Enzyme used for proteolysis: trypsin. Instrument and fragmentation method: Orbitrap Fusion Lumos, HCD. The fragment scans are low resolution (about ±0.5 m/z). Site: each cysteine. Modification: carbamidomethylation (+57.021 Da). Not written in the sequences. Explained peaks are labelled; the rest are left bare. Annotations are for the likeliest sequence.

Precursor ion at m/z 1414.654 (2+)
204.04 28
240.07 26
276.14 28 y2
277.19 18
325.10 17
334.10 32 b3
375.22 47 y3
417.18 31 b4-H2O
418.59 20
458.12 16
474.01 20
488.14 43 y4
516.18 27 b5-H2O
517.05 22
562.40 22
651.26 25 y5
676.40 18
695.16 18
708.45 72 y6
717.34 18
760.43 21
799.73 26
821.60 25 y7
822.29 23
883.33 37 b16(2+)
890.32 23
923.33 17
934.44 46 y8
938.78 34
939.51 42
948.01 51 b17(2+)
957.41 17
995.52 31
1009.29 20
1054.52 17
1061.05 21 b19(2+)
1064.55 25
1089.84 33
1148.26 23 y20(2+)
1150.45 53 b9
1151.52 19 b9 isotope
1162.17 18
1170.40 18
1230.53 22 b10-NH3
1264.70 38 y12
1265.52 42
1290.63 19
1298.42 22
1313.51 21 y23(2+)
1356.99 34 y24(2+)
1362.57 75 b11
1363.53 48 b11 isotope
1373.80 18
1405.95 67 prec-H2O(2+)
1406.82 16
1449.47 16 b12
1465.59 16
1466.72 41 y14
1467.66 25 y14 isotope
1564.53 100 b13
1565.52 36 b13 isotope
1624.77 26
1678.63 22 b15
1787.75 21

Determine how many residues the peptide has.
25 amino acid residues.

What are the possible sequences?
DSMTVCWNRPDSDGGSEIIGYIVEK [confident, 99%]